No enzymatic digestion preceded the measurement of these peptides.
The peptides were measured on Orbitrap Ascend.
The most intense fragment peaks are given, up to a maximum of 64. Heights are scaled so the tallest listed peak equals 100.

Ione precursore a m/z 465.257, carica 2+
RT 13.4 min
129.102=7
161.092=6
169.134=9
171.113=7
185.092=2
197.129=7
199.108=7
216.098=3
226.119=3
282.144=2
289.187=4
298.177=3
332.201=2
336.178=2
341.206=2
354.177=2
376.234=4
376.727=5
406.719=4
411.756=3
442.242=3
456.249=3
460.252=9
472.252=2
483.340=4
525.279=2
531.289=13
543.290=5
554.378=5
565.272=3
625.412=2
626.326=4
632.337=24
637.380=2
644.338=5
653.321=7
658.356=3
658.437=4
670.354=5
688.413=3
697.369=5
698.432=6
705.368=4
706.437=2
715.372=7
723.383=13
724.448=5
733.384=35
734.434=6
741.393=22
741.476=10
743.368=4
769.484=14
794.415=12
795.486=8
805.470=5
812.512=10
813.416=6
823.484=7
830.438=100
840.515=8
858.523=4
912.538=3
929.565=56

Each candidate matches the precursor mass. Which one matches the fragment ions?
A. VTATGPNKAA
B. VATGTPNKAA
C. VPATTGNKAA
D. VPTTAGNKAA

D
How many b and y ions does each candidate match? 4 for A, 5 for B, 6 for C and 9 for D.

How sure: 99%
Marked peaks: 161.092 = y2; 289.187 = y3; 460.252 = y5; 531.289 = y6; 632.337 = y7; 733.384 = y8; 830.438 = y9; 197.129 = b2; 298.177 = b3; 715.372 = y8-H2O; 813.416 = y9-NH3; 406.719 = y9-H2O^2; 169.134 = a2; 456.249 = p-H2O^2; 171.113 = internal PT-CO; 199.108 = internal PT